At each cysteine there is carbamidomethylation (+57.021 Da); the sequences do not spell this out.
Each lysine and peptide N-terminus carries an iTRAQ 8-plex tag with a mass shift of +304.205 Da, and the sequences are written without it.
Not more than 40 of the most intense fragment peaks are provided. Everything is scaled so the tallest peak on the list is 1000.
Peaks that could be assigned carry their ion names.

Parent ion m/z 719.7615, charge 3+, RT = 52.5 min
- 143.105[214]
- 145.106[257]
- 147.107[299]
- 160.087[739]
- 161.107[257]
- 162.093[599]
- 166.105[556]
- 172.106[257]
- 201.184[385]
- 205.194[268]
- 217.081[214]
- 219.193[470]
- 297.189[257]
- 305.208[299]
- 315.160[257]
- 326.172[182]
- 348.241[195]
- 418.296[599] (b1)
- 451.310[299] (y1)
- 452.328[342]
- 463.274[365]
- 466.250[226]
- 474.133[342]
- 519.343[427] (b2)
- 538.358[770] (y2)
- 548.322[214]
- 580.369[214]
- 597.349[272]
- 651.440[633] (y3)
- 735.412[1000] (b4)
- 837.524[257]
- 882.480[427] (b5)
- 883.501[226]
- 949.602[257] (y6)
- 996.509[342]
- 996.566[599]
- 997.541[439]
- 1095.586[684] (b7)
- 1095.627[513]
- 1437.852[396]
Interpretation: LTTDFNVIVQALSK [confident]
Modified residues: only the fixed ones | Precursor error: -1.8 ppm | Matched intensity: 33% | Protein's organism: Mus musculus | Measured neutral mass: 2156.263 Da | Residues whose order the peaks leave open: T3-D4, N6-V7, V9-A11

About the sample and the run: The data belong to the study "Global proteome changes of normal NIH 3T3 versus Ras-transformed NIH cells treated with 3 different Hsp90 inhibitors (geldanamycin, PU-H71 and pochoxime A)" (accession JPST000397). The sample was taken from Mus musculus. Sample conditions: material: cultured fibroblast cells; time: 24 h treatment; medium: DMEM with 10% fetal bovine serum; mixed in run: normal NIH-3T3 and Ras-transformed NIH-3T3 cells treated with vehicle (DMSO), geldanamycin, PU-H71 or pochoxime A. The proteins were cleaved with trypsin. Run on TripleTOF 5600.